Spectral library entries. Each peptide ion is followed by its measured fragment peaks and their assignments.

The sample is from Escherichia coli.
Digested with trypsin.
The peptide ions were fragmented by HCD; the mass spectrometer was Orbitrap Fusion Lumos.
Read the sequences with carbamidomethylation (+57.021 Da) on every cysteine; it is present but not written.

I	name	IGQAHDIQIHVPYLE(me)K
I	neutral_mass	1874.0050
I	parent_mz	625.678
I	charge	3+
| m/z | Relative intensity | assignment |
| :-: | :-: | :-: |
| 157.134 | 43 |  |
| 159.077 | 54 |  |
| 173.129 | 53 |  |
| 178.286 | 85 |  |
| 200.176 | 49 |  |
| 201.124 | 47 |  |
| 216.099 | 80 |  |
| 243.135 | 73 |  |
| 254.151 | 75 |  |
| 261.124 | 40 |  |
| 272.173 | 46 |  |
| 285.120 | 63 |  |
| 303.131 | 63 |  |
| 356.194 | 45 |  |
| 366.211 | 44 |  |
| 374.207 | 42 | PYL internal |
| 384.189 | 128 |  |
| 402.200 | 42 |  |
| 450.255 | 84 | y7++ |
| 542.966 | 42 |  |
| 543.299 | 100 |  |
| 547.272 | 50 |  |
| 557.296 | 227 | b10++ |
| 560.306 | 45 |  |
| 563.302 | 45 |  |
| 572.940 | 122 |  |
| 587.983 | 144 | y15+++ |
| 606.830 | 154 | b11++ |
| 616.780 | 44 |  |
| 619.627 | 72 |  |
| 619.989 | 101 |  |
| 631.278 | 46 |  |
| 652.836 | 135 |  |
| 663.374 | 283 | y5+ |
| 681.301 | 133 |  |
| 684.883 | 46 | y11++ |
| 709.379 | 67 |  |
| 731.415 | 313 |  |
| 736.889 | 77 | b13++ |
| 737.844 | 279 |  |
| 737.889 | 1000 |  |
| 753.413 | 114 | y12++ |
| 762.443 | 116 | y6+ |
| 772.459 | 62 |  |
| 787.423 | 207 |  |
| 788.931 | 83 | y13++ |
| 793.359 | 73 |  |
| 793.432 | 91 | b14++ |
| 802.365 | 419 |  |
| 807.866 | 91 |  |
| 813.946 | 63 |  |
| 830.939 | 203 |  |
| 844.499 | 91 |  |
| 858.907 | 222 |  |
| 863.440 | 95 | b8+ |
| 864.409 | 83 |  |
| 864.961 | 71 | b15++ |
| 866.948 | 46 |  |
| 881.471 | 102 | y15++ |
| 899.501 | 78 | y7+ |
| 902.422 | 56 |  |
| 943.568 | 60 |  |
| 976.524 | 149 | b9+ |
| 1212.652 | 58 | b11+ |
Posterior probability: 90%